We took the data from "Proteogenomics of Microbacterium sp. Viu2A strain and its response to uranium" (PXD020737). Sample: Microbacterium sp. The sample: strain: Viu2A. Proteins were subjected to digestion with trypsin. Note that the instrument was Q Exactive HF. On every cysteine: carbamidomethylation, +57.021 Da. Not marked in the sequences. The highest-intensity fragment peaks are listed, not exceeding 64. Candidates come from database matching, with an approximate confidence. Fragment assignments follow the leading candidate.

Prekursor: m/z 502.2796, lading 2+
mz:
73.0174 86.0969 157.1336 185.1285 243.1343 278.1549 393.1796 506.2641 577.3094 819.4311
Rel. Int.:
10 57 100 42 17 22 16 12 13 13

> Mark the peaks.
157.1336 (a2+) | 86.0969 (imm(L/I)) | 185.1285 (b2+) | 278.1549 (y2+) | 243.1343 (int. IE) | 393.1796 (y3+) | 577.3094 (y5+) | 819.4311 (y7+) | 506.2641 (y4+)

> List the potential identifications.
AIELAIDMK (high)

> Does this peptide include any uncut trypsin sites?
It has none.

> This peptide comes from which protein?
3-dehydroquinate synthase (aroB, A0AAJ5VEB3, Microbacterium maritypicum), residues 221 to 229.

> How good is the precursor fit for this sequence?
Since the calculated m/z is 502.2783, the error works out to +2.7 ppm.